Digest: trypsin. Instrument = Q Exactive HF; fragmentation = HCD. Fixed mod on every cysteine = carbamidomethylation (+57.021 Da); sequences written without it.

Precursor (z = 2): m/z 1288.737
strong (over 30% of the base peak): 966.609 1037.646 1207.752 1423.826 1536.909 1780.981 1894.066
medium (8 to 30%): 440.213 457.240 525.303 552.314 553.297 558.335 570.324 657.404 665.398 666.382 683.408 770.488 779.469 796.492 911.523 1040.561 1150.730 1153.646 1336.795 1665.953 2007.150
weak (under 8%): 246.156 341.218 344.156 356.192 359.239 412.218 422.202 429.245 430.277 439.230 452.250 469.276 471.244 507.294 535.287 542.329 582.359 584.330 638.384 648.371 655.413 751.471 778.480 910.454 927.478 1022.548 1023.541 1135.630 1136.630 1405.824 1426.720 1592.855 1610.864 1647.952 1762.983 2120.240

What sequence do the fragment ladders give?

The 2+ precursor ion, m/z 1288.737, has neutral mass 2575.459 Da.

In the y series, reading runs from the C-terminus and begins at water plus a proton (19.018):
y2 246.156: +227.138 = possibly A + R, or L/I + N, or Q + V
y3 359.239: +113.083 = L/I
y4 430.277: +71.038 = A
y5 558.335: +128.058 = Q
y6 657.404: +99.069 = V
y7 770.488: +113.084 = L/I
y9 966.609: +196.121 = possibly P + V
y10 1037.646: +71.037 = A
y11 1150.730: +113.084 = L/I
y12 1207.752: +57.022 = G
y13 1336.795: +129.043 = E
y14 1423.826: +87.031 = S
y15 1536.909: +113.083 = L/I
y16 1665.953: +129.044 = E
y17 1780.981: +115.028 = D
y18 1894.066: +113.085 = L/I
y19 2007.150: +113.084 = L/I
y20 2120.240: +113.090 = L/I
From the end of the y ladder to the whole peptide (MH+): 456.23 = a stretch of undetermined residues

b series, N-terminal end first, starting from the mass of a proton (1.007):
b ion 344.156: +343.149 = a stretch of undetermined residues
b ion 457.240: +113.084 = L/I
b ion 570.324: +113.084 = L/I
b ion 683.408: +113.084 = L/I
b ion 796.492: +113.084 = L/I
b ion 911.523: +115.031 = D
b ion 1040.561: +129.038 = E
b ion 1153.646: +113.085 = L/I
b ion 1610.864: +457.218 = a stretch of undetermined residues

Result: [gap 343.149]LLLLDELSEGLA[gap 196.121]LVQAL[gap 227.138], incomplete where a mass is shown. Read L as L or I.

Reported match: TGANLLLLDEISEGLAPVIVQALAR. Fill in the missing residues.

The gap of 343.149 is TGAN, calculated 343.149.
The gap of 196.121 is PV, calculated 196.121.
The gap of 227.138 is AR, calculated 227.138.
Peptide mass: 2575.459 Da (calculated).

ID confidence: firm, 99%
Peak assignments:
246.156 y2
341.218 internal-NLL
344.156 b4
356.192 internal-GANL
359.239 y3
429.245 a5
430.277 y4
439.230 b5-H2O
440.213 b5-NH3
457.240 b5
471.244 internal-LLDE
542.329 a6
552.314 b6-H2O
553.297 b6-NH3
558.335 y5
570.324 b6
655.413 a7
657.404 y6
665.398 b7-H2O
666.382 b7-NH3
683.408 b7
770.488 y7
778.480 b8-H2O
779.469 b8-NH3
796.492 b8
911.523 b9
966.609 y9
1022.548 b10-H2O
1023.541 b10-NH3
1037.646 y10
1040.561 b10
1135.630 b11-H2O
1136.630 b11-H2O iso1
1150.730 y11
1153.646 b11
1207.752 y12
1336.795 y13
1405.824 y14-H2O
1423.826 y14
1536.909 y15
1592.855 b16-H2O
1610.864 b16
1647.952 y16-H2O
1665.953 y16
1762.983 y17-H2O
1780.981 y17
1894.066 y18
2007.150 y19
2120.240 y20